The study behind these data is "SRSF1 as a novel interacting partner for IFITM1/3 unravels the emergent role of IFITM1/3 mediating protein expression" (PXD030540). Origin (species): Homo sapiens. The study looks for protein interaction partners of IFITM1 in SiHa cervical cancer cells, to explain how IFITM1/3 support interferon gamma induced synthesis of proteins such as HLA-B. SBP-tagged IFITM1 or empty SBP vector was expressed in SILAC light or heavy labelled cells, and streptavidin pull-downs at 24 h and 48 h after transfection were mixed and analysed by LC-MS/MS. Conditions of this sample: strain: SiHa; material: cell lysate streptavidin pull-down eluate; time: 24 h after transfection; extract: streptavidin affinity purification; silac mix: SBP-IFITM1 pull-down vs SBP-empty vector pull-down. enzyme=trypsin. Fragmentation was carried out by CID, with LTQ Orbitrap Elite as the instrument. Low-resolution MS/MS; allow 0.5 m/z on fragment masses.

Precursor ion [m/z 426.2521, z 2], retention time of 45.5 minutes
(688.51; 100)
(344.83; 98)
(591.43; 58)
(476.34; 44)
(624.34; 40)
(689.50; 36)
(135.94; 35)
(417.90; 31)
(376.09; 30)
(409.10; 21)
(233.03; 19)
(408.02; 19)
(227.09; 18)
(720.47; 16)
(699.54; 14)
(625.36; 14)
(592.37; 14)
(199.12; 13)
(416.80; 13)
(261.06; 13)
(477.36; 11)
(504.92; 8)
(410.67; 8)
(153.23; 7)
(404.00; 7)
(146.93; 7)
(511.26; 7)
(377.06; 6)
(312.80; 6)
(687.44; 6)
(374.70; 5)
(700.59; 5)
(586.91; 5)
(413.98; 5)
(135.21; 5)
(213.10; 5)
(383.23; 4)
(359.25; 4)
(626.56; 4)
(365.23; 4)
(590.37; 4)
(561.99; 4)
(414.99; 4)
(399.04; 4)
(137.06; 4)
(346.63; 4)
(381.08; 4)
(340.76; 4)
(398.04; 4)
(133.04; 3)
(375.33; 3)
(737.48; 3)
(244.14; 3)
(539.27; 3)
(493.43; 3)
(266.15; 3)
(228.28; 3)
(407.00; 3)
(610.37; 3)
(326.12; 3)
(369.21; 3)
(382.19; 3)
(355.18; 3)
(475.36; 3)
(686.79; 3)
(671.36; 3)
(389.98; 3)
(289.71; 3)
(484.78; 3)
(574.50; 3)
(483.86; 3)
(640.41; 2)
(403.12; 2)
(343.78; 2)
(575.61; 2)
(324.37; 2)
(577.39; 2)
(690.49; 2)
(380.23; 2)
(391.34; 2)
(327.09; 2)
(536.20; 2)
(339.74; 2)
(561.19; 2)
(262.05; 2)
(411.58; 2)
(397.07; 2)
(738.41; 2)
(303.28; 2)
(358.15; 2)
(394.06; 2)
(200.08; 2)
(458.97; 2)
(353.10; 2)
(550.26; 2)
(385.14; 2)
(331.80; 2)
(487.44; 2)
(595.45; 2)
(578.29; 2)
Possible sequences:
1. YPDPLIK(+6) [98%]
Modifications: a heavy SILAC label on K7
Elemental formula: C35[13C]6H64N8O11
Backbone bonds with an ion: 4 of 6
Precursor neutral mass: 850.490 Da
Residues whose order the peaks leave open: P4-I6
Marked peaks: y1 = 153.23, a2 = 233.03, b2 = 261.06, y6++ = 344.83, b3-H2O = 358.15, b3 = 376.09, b3 M+1 = 377.06, y4 = 476.34, y4 M+1 = 477.36, y5 = 591.43, y5 M+1 = 592.37, y6 = 688.51, y6 M+1 = 689.50, b6 = 699.54, b6 M+1 = 700.59